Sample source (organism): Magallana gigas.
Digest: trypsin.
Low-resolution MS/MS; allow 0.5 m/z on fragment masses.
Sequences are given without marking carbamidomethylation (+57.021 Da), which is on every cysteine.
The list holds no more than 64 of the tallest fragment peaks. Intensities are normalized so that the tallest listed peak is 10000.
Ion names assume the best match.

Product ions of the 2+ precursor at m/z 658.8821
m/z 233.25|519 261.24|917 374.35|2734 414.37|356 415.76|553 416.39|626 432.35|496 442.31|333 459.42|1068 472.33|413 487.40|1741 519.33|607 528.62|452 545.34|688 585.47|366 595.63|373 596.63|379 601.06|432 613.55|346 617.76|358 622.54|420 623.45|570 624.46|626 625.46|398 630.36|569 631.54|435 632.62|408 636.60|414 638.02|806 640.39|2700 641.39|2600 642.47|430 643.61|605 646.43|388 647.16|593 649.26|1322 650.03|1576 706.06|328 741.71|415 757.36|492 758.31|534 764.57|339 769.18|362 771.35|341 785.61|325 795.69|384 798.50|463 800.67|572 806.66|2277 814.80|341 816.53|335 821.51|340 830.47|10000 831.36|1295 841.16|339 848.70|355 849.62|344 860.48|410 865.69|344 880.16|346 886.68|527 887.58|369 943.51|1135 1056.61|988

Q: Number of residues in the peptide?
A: Residues: 11.

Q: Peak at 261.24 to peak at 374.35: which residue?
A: A residue mass of 113.08, that of leucine or isoleucine (L/I), matches the observed gap of 113.11.

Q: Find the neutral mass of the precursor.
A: Multiplying (m/z − 1.00728) by 2 gives a neutral mass of 1315.750 Da.

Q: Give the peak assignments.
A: a2 = 233.25 | b2 = 261.24 | b3 = 374.35 | y3-H2O = 414.37 | y7²⁺ = 415.76 | y3 = 432.35 | a4 = 459.42 | y8²⁺ = 472.33 | b4 = 487.40 | y4 = 519.33 | parent-H2O²⁺ = 650.03 | b7 = 798.50 | y7 = 830.47 | y7 M+1 = 831.36 | y8 = 943.51 | y9 = 1056.61

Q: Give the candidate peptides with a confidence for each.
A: LFLLPTLSEQR
P(correct): 0.99